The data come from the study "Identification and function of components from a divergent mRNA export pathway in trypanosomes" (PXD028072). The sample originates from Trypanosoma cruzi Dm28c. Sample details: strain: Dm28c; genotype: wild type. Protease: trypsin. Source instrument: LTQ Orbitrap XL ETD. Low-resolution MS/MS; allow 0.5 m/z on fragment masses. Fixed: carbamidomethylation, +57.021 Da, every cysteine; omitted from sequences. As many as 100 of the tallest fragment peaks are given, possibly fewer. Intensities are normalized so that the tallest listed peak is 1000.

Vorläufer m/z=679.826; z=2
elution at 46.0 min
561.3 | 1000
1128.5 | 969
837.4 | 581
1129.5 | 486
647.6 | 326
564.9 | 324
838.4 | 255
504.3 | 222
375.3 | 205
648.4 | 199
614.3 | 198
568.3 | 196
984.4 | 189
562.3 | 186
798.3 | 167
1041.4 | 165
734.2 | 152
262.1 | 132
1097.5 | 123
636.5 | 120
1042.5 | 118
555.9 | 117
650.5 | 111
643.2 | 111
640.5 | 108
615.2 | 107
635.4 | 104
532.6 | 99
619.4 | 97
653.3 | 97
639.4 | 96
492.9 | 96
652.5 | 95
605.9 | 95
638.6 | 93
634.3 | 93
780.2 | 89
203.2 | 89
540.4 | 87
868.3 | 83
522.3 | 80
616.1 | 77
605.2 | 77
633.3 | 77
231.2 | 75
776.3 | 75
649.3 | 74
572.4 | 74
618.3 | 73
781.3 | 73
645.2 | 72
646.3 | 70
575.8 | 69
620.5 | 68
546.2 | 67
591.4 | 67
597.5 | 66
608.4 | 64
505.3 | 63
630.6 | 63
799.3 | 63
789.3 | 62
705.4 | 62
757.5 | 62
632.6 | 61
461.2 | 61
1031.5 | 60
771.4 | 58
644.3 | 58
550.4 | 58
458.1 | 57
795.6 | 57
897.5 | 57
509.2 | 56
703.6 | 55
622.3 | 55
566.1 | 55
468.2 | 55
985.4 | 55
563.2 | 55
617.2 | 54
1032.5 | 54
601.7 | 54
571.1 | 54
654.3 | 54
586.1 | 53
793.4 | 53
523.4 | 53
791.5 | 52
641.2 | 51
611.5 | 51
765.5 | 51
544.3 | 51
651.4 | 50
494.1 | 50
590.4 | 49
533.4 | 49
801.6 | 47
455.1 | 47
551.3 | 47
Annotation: a2 = 203.2; b2 = 231.2; y2 = 262.1; y3 or b4 = 375.3; y8(2+) = 492.9; y4 = 504.3; y4 M+1 = 505.3; b5 = 522.3; y5-NH3 = 544.3; y10-H2O(2+) = 555.9; y5 = 561.3; y5 M+1 = 562.3; y10(2+) = 564.9; y11(2+) = 614.3; b7 = 798.3; b7 M+1 = 799.3; y7 = 837.4; y7 M+1 = 838.4; b9 or y8 = 984.4; y9 = 1041.4; y9 M+1 = 1042.5; b10 = 1097.5; y10 = 1128.5; y10 M+1 = 1129.5
Best hit: MVSGM[Oxidation]YLGEISR 99%
Taxon: Trypanosoma cruzi; Observed mass: 1357.637 Da